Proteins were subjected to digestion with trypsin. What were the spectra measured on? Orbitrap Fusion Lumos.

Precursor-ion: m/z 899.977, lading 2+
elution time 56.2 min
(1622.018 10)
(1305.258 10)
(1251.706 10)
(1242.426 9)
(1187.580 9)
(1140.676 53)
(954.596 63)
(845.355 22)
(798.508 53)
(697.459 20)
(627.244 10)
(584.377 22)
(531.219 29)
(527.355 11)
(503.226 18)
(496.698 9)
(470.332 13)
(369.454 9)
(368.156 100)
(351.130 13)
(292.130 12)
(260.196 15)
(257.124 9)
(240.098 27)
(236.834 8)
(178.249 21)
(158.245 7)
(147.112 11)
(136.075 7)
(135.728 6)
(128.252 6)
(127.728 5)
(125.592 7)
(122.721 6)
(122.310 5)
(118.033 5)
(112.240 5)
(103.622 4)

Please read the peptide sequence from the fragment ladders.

Precursor: m/z 899.977; charge: 2+; neutral mass: 1797.939 Da.

y ions, from the C-terminus, starting at water plus a proton (19.018):
y1 147.112: +128.094 = K
y2 260.196: +113.084 = L/I
y4 470.332: +210.136 = a gap, perhaps L/I + P
y5 527.355: +57.023 = G
y6 584.377: +57.022 = G
y7 697.459: +113.082 = L/I
y8 798.508: +101.049 = T
y ion 954.596: +156.088 = a gap, perhaps R, or G + V
y ion 1140.676: +186.080 = W
The whole peptide (MH+) lies 658.27 above the last y ion, matching an unread stretch

The b ladder begins at 1.007 (a proton) and is read from the N-terminus:
b ion 240.098: +239.091 = an unread stretch
b ion 368.156: +128.058 = Q
b ion 531.219: +163.063 = Y
b ion 845.355: +314.136 = a gap, perhaps Q + W

Given the precursor mass, the b ion at 531.219 and the y ion at 1140.676 break bonds that are 128.06 apart: Q

That gives {239.091}QYQW{156.088}TLGG{210.136}LK; these steps do not settle the rest. Mass does not tell L from I, so L stands for either.

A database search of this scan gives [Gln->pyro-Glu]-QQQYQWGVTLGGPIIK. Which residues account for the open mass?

239.091: [Gln->pyro-Glu]-QQ, 239.091 by calculation
156.088: GV, 156.090 by calculation
210.136: PI, 210.137 by calculation
Its calculated mass is 1797.941 Da, and the precursor gives 1797.939.

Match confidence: very strong
Peaks accounted for: imm(Y) at 136.075, y(1) at 147.112, b(2) at 240.098, int QQ at 257.124, y(2) at 260.196, int QY at 292.130, b(3)-17 at 351.130, b(3) at 368.156, y(4) at 470.332, a(4) at 503.226, y(5) at 527.355, b(4) at 531.219, y(6) at 584.377, y(7) at 697.459, y(8) at 798.508, b(6) at 845.355, y(10) at 954.596, y(11) at 1140.676, y(12)-17 at 1251.706